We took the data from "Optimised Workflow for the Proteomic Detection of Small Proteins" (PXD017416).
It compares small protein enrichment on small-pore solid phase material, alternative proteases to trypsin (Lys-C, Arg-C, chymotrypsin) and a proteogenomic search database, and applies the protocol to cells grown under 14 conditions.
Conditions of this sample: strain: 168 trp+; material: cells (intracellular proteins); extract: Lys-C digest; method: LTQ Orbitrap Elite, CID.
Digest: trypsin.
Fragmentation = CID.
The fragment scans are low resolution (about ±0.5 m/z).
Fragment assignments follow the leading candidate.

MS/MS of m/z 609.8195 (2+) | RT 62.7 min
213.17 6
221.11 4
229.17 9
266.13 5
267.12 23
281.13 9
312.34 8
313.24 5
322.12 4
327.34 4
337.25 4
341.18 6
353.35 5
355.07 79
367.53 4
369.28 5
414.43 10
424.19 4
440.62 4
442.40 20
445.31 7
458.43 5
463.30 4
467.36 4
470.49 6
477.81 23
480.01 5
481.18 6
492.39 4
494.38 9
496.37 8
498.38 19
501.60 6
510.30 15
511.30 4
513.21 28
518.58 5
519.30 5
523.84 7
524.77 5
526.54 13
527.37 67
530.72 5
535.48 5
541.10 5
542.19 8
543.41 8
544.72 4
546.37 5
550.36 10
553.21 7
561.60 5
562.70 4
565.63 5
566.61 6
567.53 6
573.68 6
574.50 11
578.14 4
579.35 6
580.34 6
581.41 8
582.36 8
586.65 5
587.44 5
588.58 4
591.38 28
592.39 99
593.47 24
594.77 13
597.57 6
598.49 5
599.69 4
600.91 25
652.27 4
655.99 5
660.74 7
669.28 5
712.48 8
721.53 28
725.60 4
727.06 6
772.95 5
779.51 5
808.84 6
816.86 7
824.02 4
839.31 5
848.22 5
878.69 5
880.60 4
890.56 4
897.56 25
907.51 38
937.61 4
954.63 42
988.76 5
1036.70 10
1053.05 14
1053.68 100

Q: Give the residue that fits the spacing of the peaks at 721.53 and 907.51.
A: Taking the difference yields 185.98, in agreement with tryptophan (W), residue mass 186.08.

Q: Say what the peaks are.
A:
* 550.36 = y5
* 721.53 = y7 +NG
* 907.51 = y8 +W
* 213.17 = b2 +LV
* 312.34 = b3 +V
* 498.38 = b4 +W
* 897.56 = b8
* 954.63 = b9 +G
* 1053.68 = b10 +V
* 880.60 = b8-NH3
* 937.61 = b9-NH3
* 1036.70 = b10-NH3
* 470.49 = a4
* 600.91 = precursor-H2O 2+

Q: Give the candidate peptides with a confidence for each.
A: LVVWNGPMGVF - 99%

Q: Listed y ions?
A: y5, y7 and y8.

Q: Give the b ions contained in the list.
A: b2, b3, b4, b8, b9 and b10.

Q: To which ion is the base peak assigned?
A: m/z 1053.68 represents b10, namely the first 10 residues (LVVWNGPMGV), charge 1+.

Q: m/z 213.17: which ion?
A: The ion at m/z 213.17 is b2, corresponding to the first 2 residues (LV), charge 1+.